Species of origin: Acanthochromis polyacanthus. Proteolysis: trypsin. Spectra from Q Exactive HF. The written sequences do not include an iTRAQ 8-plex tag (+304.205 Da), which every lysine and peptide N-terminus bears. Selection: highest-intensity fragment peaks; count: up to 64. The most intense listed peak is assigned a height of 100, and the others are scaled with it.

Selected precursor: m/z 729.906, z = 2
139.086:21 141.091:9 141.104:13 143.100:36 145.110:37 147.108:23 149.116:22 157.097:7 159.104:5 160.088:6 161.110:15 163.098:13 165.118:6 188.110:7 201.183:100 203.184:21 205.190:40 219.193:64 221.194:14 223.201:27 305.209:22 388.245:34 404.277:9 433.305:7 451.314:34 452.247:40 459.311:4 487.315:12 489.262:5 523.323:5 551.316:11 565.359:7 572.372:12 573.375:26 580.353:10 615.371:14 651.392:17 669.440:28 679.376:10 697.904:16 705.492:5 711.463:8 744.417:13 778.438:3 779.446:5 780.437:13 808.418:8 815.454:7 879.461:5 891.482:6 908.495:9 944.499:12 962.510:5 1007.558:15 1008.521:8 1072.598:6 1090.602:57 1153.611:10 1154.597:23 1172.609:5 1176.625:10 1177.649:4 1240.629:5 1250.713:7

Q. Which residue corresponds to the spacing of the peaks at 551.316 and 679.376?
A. Subtraction gives 128.060, which matches the residue mass of glutamine (Q) (128.059).

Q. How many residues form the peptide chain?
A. 7 residues long.

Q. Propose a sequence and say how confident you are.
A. M(ox)VQEAEK
Assignment confidence: 99%

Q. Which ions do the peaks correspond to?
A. 452.25: b1, 451.31: y1, 305.21: intact tag, 651.39: y3, 697.90: precursor-CH4SO^2, 1007.56: y6, 615.37: b3-CH4SO, 780.44: y4, 744.42: b4-CH4SO, 487.32: b2-CH4SO, 944.50: b6-CH4SO, 551.32: b2, 580.35: y2, 679.38: b3, 908.50: y5, 808.42: b4, 815.45: b5-CH4SO, 433.31: y1-H2O, 891.48: y5-NH3, 523.32: a2, 879.46: b5

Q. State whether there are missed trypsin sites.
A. There are none.

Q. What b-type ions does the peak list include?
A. b1, b2, b3, b4 and b5.